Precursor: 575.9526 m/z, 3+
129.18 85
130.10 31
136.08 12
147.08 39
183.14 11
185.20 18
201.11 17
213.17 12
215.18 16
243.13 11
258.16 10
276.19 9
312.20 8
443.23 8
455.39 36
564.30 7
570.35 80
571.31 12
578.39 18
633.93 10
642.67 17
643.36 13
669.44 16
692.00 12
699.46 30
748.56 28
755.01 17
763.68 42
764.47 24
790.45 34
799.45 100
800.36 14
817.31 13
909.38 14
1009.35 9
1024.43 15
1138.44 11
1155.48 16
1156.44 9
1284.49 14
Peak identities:
147.08: y1
276.19: y2
909.38: y7
455.39: y7++
1024.43: y8
1155.48: y9
578.39: y9++
1284.49: y10
642.67: y10++
699.46: y11++
763.68: y12++
799.45: y13++
817.31: b7
669.44: b11++
790.45: b13++
129.18: y1-H2O
258.16: y2-H2O
1138.44: y9-NH3
633.93: y10-H2O++
755.01: y12-H2O++
183.14: b2-NH3
136.08: immonium Y
1156.44: y9 13C
Potential peptides:
1. KAEIEMDYSRNLEK - near certain, 99%
Neutral mass: 1724.836 Da
Residues whose order the peaks leave open: Y8-N11

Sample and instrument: Species sampled: Mus musculus. Sample conditions: strain: Swiss; material: brain synaptic membrane fraction; time: postnatal day 15; extract: co-immunoprecipitation, on-bead tryptic digest. Digestion protease: trypsin. How were the spectra acquired? On Orbitrap Fusion, using HCD. Fragments were measured at unit resolution, so match them within 0.5 m/z.